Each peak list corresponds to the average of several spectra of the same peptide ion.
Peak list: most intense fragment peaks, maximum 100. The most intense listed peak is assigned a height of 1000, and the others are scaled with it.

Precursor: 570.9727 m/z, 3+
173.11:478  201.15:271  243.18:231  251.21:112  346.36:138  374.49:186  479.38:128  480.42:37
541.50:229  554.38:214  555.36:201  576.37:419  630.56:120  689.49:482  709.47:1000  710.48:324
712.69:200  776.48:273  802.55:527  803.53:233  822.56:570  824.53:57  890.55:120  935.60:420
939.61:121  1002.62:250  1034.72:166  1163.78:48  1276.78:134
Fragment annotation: y3 at 374.49, y6 at 709.47, y7 at 822.56, y8 at 935.60, y9 at 1034.72, y11 at 1276.78, b2 at 201.15, b7 at 776.48, b9 at 1002.62, y5-H2O at 554.38, a2 at 173.11, y6 isotope at 710.48
Suggested sequence: AEPHNQVILHPTQAR (possible) or AEPHNQVIIHPTQAR (possible)
Leucine and isoleucine cannot be told apart here.

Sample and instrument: This sample is of Zea mays origin. Precursors were fragmented using HCD. Fragments were measured at unit resolution, so match them within 0.5 m/z.